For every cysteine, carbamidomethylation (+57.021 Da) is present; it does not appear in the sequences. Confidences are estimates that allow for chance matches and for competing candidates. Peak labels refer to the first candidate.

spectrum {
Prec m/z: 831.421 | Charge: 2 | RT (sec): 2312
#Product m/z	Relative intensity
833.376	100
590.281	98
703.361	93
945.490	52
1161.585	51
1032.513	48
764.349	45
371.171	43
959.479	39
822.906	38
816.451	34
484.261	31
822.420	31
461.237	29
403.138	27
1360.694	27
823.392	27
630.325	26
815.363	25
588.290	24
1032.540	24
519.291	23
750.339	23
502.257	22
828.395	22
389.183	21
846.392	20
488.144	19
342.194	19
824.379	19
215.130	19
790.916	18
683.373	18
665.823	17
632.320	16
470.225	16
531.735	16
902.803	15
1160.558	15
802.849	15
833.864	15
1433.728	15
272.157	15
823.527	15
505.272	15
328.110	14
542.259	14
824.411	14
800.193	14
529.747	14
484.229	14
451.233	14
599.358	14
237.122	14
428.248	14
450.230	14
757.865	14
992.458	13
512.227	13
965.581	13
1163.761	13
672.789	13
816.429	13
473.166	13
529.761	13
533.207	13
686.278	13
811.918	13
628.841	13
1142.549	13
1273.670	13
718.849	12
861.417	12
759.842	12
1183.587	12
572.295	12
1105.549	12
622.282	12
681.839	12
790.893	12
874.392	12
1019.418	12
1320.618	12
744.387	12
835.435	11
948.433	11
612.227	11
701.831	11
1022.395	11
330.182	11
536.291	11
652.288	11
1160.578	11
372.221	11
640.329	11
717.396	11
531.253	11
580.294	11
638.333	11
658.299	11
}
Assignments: y5 at 590.281, y6 at 703.361, y8 at 945.490, b4-18 at 371.171, b9 at 959.479, precursor-17^2 at 822.906, y7 at 816.451, b5-18 at 484.261, precursor-18^2 at 822.420, y4 at 461.237, y12 at 1360.694, b6 at 630.325, y9 at 1032.540, b5 at 502.257, b8-18 at 828.395, b4 at 389.183, b8 at 846.392, internal-ASL at 272.157, y10-18 at 1142.549, y11 at 1273.670, b11-18 at 1183.587, y10 at 1160.578
Likeliest peptide: MVASLQSEIIESQAR (prob. 99%)
Modified residues: none
Formula: C69H120N20O25S
Calculated mass: 1660.8454 Da
Backbone bonds with an ion: 9 of 14
Residues the ladder does not order: M1-A3, S12-R15

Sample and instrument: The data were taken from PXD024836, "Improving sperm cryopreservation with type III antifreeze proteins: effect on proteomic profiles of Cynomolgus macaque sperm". Experimental condition: organism: Macaca fascicularis; material: sperm. Digestion was done with trypsin. MS/MS acquired on timsTOF Pro.